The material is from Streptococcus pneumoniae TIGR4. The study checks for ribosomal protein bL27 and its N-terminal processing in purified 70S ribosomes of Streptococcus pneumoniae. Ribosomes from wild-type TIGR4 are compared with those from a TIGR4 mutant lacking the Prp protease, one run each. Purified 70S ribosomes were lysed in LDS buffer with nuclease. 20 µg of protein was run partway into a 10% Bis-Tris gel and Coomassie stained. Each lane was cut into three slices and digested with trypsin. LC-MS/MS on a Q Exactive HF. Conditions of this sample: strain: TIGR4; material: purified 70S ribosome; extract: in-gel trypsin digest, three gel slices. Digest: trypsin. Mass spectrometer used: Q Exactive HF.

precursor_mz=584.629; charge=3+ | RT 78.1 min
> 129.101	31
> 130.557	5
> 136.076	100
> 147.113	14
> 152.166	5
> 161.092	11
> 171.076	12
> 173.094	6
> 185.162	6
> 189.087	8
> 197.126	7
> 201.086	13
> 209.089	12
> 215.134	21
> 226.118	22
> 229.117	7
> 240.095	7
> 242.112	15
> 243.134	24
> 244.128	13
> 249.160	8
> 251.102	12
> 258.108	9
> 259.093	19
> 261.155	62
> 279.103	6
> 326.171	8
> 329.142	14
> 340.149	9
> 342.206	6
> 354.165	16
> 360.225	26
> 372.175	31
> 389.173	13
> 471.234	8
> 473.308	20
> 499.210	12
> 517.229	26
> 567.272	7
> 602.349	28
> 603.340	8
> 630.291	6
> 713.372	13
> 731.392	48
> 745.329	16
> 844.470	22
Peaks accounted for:
129.101: y1-H2O
136.076: imm Y
147.113: y1
161.092: a2
171.076: b2-H2O
173.094: int AE-CO
189.087: b2
201.086: int AE
229.117: int ID
242.112: b3-H2O
243.134: int LE
244.128: y2-NH3
258.108: int EQ
259.093: int EE
261.155: y2
329.142: int AEQ
354.165: int LEE-H2O
360.225: y3
372.175: int LEE
389.173: b4
473.308: y4
499.210: b5-H2O
517.229: b5
602.349: y5
713.372: y6-H2O
731.392: y6
745.329: b7
844.470: y7
Candidates, best first:
  TSAEQIDYLEELVNK - secure
Mods: none
Bonds covered: 11 of 14
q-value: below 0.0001
Species: Streptococcus pneumoniae
Neutral mass: 1750.865 Da
Order not shown by the fragments: T1-S2, A3-E4, I6-D7